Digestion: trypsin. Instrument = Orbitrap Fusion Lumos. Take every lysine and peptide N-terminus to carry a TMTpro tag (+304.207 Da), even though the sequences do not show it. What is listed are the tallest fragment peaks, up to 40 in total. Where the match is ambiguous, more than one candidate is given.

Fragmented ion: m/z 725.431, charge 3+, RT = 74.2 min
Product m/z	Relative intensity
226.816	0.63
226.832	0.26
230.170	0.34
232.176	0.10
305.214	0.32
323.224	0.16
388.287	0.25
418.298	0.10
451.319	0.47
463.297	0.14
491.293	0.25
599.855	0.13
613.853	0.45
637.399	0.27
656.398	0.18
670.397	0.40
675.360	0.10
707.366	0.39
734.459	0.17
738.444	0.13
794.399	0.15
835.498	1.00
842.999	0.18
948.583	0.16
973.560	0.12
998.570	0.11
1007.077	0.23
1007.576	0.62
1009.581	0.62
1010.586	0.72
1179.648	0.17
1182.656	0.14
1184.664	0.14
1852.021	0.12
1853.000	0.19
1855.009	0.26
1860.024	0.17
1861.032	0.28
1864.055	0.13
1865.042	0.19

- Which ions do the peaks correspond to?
  y_1 +K = 451.32, y_2 +W = 637.40, y_3 +T = 738.44, y_4 +P = 835.50, y_5 +L = 948.58, y_7^2+ +SK = 734.46, b_1 +W = 491.29, b_3 +TD = 707.37, b_4 +S = 794.40, b_5^2+ +K = 613.85, b_6^2+ +L = 670.40, a_1 = 463.30, tag ion = 305.21

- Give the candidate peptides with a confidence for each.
  WTDSKLPTWK
Match probability: 0.99
Alternatives: n/a

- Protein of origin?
  Uncharacterized protein (Bd1797, Q6MM47), residues 346 to 355.

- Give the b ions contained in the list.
  b1, b3, b4, b5 and b6.